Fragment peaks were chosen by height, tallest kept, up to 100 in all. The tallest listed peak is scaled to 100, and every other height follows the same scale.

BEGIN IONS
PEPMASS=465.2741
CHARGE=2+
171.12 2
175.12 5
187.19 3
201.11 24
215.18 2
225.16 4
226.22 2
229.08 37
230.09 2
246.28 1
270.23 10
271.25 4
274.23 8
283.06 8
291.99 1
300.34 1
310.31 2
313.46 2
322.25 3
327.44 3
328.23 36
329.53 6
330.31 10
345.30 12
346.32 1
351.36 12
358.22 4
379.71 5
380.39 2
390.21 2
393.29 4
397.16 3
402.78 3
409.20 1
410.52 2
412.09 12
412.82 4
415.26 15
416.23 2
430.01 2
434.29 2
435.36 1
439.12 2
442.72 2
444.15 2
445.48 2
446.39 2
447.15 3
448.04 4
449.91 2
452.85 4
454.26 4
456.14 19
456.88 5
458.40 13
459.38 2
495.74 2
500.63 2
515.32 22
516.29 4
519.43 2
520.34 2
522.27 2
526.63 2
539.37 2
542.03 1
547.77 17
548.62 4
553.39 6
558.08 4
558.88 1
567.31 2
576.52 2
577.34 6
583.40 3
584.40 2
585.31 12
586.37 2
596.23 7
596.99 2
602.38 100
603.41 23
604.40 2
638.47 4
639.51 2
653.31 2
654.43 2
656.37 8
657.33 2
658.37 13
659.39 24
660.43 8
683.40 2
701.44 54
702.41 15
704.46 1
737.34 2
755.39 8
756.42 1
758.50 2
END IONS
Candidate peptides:
#1 DLVSGLAVR - confident, 99%
Mods: none
Monoisotopic mass: 928.5342 Da
Explained intensity: 62%
Cleavages seen: 7 of 8
Observed mass: 928.534 Da
Interpreted peaks: y1 (175.12) | a2 (201.11) | b2 (229.08) | y2 (274.23) | b3 (328.23) | y3 (345.30) | y7 2+ (351.36) | b4-H2O (397.16) | b4 (415.26) | b4 iso1 (416.23) | b5-H2O (454.26) | p-H2O 2+ (456.14) | y4 (458.40) | y4 iso1 (459.38) | y5 (515.32) | y5 iso1 (516.29) | b6 (585.31) | b6 iso1 (586.37) | y6 (602.38) | y6 iso1 (603.41) | b7 (656.37) | b7 iso1 (657.33) | y7 (701.44) | y7 iso1 (702.41) | b8 (755.39) | b8 iso1 (756.42)

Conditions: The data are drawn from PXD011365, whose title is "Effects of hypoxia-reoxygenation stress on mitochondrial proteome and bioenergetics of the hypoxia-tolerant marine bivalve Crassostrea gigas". Species of origin: Magallana gigas. Sample details: material: gill mitochondria; extract: phosphoprotein-enriched mitochondrial proteins. Proteins were cut into peptides with trypsin. Expect fragment mass errors of up to 0.5 m/z.